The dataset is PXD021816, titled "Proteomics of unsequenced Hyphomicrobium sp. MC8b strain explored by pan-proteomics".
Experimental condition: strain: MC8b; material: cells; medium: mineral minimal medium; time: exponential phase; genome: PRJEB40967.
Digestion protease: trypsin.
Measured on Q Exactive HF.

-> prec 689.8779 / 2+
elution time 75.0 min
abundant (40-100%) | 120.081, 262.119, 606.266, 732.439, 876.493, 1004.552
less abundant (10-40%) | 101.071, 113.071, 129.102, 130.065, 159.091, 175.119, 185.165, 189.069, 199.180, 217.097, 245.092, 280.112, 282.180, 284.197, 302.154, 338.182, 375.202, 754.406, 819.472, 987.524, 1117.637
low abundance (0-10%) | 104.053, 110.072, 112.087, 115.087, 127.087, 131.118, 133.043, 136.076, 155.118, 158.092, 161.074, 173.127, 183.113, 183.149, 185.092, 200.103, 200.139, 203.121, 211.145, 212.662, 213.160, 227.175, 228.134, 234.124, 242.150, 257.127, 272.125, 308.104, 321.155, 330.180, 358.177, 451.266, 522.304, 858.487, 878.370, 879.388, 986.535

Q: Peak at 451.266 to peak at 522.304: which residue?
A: That is a gap of 71.038, so it matches alanine (A) (residue mass 71.037).

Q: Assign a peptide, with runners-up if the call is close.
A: FNLQGSPLALYR (prob. 99%)

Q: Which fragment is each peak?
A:
ion	m/z
y1	175.119
y2	338.182
y3	451.266
y4	522.304
y6	732.439
y7	819.472
y8	876.493
y9	1004.552
y10	1117.637
b2	262.119
b3	375.202
y1-NH3	158.092
y2-NH3	321.155
y8-H2O	858.487
y9-H2O	986.535
y9-NH3	987.524
b2-NH3	245.092
b3-NH3	358.177
a2	234.124
PL-CO internal	183.149
SP internal	185.092
NL-CO internal	200.139
PL internal	211.145
NL internal	228.134
LQ internal	242.150
PLA internal	282.180
imm Q	101.071
imm R-NH3	112.087
imm F	120.081
imm Y	136.076

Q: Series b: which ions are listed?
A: b2 and b3.

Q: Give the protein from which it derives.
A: Probable branched-chain-amino-acid aminotransferase (HYPDE_38178, N0BAM0, Hyphomicrobium denitrificans), residues 180 to 191.

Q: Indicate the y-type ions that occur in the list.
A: y1, y2, y3, y4, y6, y7, y8, y9 and y10.